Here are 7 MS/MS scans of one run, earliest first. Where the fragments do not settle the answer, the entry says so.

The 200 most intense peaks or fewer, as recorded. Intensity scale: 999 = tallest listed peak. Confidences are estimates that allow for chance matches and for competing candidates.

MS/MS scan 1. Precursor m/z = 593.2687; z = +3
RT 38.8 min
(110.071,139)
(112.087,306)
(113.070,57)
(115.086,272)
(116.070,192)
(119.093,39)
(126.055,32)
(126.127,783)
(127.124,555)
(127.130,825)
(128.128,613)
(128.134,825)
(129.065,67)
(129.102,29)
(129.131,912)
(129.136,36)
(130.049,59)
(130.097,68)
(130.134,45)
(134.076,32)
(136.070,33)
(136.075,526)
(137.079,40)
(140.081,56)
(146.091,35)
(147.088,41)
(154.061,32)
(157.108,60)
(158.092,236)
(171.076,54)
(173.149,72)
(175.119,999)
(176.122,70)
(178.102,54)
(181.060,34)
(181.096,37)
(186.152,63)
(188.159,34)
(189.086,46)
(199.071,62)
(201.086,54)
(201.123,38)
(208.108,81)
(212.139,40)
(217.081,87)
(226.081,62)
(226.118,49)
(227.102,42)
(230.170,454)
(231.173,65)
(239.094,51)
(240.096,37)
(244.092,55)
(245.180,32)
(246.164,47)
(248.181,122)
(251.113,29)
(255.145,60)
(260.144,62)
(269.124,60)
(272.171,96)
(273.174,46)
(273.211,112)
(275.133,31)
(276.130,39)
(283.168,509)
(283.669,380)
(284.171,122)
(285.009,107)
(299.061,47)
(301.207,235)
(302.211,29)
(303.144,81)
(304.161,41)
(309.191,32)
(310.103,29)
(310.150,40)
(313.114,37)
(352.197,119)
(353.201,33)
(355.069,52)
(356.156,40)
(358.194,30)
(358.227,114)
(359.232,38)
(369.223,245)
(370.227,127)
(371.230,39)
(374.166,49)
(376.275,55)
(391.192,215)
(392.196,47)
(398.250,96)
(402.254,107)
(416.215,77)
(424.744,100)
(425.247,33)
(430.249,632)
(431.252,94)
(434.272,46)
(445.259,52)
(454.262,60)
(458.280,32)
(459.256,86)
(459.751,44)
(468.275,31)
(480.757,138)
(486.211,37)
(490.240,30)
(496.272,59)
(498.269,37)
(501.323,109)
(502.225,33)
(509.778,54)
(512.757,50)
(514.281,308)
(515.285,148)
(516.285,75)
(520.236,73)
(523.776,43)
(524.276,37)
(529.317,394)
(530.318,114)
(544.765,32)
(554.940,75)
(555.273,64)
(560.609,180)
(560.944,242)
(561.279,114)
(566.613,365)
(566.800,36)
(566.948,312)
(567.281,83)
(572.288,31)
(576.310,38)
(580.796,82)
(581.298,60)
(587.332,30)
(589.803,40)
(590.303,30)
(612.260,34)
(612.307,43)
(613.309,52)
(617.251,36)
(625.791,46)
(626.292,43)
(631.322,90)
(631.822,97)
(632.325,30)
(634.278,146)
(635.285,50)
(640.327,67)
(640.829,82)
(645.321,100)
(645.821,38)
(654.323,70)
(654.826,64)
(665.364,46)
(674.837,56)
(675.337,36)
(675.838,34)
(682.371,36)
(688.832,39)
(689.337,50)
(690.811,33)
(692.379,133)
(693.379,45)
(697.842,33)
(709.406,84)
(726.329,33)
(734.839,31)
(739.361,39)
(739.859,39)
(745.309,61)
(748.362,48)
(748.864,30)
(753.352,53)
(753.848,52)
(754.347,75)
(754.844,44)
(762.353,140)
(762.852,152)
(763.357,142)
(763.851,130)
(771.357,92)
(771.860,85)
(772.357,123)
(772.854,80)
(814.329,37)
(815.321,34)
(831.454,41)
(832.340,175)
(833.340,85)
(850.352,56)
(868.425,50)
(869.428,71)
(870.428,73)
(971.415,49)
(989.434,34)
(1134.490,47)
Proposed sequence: none found

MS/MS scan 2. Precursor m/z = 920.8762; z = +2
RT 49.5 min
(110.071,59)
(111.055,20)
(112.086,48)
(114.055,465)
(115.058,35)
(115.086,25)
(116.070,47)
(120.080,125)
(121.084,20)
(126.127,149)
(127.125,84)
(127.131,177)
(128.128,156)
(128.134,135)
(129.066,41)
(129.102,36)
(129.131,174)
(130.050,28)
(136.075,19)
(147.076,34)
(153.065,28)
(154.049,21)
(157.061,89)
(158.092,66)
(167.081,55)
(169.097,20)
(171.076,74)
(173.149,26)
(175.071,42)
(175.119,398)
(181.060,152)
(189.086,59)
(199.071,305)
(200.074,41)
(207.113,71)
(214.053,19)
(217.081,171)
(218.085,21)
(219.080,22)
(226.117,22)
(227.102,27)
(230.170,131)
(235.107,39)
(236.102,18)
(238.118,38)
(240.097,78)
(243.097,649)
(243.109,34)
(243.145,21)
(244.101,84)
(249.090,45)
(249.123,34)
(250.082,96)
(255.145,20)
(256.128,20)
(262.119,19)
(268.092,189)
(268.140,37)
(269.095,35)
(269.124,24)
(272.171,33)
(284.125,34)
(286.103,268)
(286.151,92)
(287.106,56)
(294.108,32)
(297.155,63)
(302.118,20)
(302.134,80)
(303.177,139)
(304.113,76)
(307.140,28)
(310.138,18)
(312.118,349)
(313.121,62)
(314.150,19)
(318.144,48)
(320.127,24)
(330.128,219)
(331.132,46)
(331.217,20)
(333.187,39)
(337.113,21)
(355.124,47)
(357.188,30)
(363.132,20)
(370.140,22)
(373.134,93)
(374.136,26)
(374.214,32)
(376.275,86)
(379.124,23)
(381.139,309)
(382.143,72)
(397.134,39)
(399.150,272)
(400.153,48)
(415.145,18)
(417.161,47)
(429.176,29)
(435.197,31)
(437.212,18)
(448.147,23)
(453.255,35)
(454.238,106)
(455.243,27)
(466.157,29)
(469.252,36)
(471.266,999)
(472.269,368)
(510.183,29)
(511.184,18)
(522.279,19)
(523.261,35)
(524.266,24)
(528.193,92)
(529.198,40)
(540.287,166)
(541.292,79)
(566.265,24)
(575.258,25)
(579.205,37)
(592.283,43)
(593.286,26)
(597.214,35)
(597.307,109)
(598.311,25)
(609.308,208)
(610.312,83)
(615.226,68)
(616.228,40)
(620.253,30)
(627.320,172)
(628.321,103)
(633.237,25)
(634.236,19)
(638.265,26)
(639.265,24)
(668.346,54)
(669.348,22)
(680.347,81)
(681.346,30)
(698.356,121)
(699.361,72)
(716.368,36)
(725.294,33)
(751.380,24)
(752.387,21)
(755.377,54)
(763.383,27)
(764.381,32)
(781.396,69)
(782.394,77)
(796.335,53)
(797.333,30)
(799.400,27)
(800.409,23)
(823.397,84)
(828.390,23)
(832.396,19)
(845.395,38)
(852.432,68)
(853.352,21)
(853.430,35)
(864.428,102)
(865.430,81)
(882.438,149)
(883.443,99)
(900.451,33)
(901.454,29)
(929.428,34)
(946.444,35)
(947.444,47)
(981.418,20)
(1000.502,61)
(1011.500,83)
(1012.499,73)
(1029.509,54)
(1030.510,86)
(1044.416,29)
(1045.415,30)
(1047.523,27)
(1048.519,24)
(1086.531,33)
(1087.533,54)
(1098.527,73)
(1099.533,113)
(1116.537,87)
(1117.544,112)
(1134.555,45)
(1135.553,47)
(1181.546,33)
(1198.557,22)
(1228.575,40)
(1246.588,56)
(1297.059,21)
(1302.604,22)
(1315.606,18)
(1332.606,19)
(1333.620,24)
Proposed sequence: unassigned

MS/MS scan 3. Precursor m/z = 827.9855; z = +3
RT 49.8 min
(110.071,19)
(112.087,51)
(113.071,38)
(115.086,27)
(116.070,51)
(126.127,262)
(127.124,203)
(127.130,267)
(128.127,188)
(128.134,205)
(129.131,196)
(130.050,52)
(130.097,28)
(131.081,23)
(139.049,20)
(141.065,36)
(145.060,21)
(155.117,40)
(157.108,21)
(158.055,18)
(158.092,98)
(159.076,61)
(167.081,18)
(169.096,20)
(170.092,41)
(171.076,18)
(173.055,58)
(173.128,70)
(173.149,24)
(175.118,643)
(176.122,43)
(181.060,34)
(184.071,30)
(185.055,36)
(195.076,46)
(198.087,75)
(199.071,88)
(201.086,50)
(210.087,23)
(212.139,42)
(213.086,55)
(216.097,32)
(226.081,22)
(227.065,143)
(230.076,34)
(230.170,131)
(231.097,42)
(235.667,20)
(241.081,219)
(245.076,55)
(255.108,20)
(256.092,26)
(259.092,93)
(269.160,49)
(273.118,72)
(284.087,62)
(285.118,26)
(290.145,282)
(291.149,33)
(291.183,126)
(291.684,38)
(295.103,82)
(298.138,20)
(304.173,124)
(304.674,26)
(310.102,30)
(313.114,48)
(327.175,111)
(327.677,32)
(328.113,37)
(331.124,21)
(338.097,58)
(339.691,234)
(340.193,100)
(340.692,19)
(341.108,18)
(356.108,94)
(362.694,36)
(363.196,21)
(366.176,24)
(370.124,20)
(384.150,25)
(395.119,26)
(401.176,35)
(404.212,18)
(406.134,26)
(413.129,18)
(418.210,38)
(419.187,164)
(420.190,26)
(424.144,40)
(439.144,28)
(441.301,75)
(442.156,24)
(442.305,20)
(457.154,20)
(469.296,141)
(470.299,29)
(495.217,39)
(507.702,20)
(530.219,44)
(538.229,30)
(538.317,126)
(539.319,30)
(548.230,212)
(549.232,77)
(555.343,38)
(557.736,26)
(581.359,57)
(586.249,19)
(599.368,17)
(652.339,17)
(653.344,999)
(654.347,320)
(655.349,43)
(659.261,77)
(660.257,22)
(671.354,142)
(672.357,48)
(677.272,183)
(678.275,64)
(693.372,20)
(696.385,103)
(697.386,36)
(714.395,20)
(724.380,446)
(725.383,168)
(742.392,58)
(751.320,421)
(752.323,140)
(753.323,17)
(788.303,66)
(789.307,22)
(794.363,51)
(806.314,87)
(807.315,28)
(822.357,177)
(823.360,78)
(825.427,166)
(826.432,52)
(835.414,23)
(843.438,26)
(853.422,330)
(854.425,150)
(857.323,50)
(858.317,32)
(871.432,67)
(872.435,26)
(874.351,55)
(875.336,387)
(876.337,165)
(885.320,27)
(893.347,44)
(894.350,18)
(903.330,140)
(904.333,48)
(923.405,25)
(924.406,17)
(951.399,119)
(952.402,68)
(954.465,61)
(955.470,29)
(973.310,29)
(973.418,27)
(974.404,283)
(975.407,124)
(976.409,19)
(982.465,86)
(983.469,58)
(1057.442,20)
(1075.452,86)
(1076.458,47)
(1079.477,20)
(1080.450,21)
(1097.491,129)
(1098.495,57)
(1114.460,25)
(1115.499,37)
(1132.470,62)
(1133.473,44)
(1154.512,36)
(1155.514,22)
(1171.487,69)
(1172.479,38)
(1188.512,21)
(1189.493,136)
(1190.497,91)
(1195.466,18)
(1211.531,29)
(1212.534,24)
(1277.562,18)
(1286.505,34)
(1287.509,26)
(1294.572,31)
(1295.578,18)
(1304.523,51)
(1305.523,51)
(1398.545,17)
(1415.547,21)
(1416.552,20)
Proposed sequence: unknown

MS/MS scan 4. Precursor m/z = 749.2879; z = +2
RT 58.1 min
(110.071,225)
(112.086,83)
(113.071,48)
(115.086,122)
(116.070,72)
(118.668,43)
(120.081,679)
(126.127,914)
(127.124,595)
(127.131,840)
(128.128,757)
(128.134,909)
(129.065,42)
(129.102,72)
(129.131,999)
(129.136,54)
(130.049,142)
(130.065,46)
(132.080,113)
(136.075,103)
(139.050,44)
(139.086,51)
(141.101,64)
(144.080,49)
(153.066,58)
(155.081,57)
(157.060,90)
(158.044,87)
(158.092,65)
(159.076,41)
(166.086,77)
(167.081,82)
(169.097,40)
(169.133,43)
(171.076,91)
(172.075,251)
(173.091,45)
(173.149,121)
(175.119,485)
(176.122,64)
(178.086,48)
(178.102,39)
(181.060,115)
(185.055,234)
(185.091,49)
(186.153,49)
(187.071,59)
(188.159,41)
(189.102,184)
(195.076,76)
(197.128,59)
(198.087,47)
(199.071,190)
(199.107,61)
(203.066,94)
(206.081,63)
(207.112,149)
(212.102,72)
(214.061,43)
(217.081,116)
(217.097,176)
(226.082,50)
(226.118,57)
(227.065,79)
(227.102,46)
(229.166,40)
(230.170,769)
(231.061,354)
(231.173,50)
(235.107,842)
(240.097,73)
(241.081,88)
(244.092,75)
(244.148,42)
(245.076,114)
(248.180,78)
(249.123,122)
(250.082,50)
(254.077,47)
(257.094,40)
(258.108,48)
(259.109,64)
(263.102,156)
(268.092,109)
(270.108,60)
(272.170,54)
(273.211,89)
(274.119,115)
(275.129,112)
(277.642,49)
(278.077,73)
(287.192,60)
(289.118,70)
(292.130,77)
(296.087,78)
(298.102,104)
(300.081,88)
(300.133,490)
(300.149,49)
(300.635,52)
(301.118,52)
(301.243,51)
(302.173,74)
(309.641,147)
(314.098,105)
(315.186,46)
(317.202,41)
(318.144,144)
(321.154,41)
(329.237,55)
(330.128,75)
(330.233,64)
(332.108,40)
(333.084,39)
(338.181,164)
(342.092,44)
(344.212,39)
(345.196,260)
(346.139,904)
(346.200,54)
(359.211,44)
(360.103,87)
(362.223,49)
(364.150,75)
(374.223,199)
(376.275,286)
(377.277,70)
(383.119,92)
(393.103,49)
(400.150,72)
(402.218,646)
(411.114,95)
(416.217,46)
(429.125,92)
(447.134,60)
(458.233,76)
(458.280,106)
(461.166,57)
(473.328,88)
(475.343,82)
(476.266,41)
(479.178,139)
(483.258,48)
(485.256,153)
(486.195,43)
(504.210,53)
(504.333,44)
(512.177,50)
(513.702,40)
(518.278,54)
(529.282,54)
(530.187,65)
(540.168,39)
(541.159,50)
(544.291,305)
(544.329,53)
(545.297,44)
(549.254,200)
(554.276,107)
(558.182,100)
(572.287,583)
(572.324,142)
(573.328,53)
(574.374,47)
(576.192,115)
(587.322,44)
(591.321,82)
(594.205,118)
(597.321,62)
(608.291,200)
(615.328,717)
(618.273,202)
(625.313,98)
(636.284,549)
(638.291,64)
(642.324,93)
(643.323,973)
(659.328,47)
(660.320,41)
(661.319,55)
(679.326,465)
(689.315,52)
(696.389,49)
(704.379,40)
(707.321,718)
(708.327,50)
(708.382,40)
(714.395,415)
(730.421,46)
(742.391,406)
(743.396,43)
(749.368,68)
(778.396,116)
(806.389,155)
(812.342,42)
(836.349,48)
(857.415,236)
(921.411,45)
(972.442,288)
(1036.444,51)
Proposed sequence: none found

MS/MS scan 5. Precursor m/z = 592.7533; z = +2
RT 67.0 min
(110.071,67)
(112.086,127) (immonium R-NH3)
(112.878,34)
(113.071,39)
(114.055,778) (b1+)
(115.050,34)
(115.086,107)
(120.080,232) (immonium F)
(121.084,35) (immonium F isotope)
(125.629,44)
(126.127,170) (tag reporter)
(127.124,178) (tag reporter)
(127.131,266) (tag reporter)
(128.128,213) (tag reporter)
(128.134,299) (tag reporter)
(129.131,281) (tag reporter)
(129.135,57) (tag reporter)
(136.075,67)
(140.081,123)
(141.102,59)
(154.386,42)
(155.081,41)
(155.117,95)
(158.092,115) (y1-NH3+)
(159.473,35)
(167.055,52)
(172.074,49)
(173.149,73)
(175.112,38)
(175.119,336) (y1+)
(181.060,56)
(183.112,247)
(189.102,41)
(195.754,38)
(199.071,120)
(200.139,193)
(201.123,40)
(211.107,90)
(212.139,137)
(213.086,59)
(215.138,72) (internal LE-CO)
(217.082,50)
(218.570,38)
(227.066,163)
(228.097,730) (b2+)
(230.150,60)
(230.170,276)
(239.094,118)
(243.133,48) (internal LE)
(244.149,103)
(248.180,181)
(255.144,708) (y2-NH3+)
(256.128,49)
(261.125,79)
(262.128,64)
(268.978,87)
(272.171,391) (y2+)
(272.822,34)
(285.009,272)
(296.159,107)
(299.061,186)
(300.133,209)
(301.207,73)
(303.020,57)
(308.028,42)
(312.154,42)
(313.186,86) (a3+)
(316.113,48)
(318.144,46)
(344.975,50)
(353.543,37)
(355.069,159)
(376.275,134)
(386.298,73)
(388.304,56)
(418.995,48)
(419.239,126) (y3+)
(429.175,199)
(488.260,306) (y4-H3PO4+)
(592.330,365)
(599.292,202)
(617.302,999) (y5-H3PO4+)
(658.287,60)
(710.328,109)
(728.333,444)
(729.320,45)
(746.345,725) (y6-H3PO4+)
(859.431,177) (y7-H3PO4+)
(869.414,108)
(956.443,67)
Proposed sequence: (ac)-ANLEES(ph)FPR (98%)
PTMs: acetylation on the N-terminus and phosphorylation on S6 | Mass error: +0.8 ppm | Explained intensity: 53% | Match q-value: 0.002 | From protein: Protein RRP5 homolog (PDCD11, Q14690) | Protein positions: 2-10

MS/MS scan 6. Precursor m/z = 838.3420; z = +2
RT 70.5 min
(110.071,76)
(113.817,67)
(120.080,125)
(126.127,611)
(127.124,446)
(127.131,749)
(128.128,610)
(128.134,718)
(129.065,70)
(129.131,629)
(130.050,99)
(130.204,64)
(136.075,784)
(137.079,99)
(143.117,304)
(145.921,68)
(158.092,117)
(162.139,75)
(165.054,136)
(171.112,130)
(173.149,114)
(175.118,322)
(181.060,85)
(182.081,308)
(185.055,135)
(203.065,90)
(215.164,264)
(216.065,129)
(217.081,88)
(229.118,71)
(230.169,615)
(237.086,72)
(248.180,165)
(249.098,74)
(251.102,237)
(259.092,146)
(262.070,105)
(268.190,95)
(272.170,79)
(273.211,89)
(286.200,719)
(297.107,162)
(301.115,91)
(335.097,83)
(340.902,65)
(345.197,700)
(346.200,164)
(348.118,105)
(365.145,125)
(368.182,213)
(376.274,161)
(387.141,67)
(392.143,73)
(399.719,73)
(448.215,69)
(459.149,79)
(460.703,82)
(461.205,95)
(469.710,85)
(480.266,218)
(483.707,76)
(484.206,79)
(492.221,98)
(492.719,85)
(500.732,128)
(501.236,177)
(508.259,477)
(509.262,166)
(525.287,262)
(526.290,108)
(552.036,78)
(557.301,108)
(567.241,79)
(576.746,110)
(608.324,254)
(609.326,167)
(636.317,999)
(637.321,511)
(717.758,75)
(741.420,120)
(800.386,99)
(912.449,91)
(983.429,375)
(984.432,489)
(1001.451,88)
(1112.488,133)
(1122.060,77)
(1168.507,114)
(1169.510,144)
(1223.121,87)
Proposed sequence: no reliable match

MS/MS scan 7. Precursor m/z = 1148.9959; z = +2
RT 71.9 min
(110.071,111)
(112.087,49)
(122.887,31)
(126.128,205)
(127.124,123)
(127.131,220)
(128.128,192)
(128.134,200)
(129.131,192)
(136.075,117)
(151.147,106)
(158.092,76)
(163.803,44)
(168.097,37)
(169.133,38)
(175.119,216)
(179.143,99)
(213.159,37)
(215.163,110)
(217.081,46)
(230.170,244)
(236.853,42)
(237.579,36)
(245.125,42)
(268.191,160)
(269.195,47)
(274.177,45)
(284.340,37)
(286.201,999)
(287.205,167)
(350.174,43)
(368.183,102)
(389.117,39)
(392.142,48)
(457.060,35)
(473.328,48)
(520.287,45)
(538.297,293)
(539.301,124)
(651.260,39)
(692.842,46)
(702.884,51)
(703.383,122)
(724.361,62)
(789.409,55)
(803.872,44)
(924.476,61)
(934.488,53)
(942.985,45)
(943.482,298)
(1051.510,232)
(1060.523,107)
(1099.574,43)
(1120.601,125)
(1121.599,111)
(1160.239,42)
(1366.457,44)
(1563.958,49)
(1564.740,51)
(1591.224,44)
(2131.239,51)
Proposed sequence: unassigned

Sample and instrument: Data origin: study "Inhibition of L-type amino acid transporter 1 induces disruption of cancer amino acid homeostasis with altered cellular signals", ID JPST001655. In terms of species, the sample is from Homo sapiens. Recorded for this sample: material: biliary tract cancer cells; strain: KKU-100; time: 15 min; extract: Fe(III)-IMAC phosphopeptide enrichment. Proteolysis was carried out with trypsin. The instrument used was Q Exactive.